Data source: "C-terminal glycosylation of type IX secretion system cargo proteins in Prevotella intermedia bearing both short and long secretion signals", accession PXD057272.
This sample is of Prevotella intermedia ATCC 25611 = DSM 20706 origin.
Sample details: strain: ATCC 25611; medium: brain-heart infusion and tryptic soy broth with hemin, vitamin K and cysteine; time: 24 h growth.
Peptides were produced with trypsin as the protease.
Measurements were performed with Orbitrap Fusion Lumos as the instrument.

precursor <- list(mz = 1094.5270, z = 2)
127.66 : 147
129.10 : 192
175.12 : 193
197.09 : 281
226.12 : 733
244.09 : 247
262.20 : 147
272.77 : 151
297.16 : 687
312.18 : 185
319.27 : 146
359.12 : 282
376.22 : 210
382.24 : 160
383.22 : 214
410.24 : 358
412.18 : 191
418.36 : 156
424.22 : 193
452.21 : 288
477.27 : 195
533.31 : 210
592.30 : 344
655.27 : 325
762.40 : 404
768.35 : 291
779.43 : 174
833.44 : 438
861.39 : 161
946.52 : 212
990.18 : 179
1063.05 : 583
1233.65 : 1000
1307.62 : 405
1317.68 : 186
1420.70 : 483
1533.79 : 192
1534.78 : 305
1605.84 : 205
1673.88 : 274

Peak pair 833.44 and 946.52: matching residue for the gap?
Taking the difference yields 113.08, in agreement with leucine or isoleucine (L/I), residue mass 113.08.

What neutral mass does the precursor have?
2187.039 Da, where the mass equals 2 times (m/z − 1.00728).

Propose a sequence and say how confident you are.
NEDPQAIIDDMLAGLDTTQK
Posterior probability: 99%

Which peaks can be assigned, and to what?
ion	m/z
y1-H2O	129.10
b2	244.09
int(PQA)	297.16
b3	359.12
y3	376.22
int(PQAI)	410.24
int(DPQA)	412.18
y4	477.27
y5	592.30
b6	655.27
y7	762.40
b7	768.35
y8	833.44
y9	946.52
y12	1307.62
y13	1420.70
y14	1533.79

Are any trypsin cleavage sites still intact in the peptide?
Missed sites: 0.

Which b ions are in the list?
b2, b3, b6 and b7.

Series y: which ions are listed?
y3, y4, y5, y7, y8, y9, y12, y13 and y14.

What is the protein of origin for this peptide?
UDP-N-acetylmuramoyl-L-alanyl-D-glutamate--2,6-diaminopimelate ligase (murE, A0A2M8MBC5), residues 408 to 427.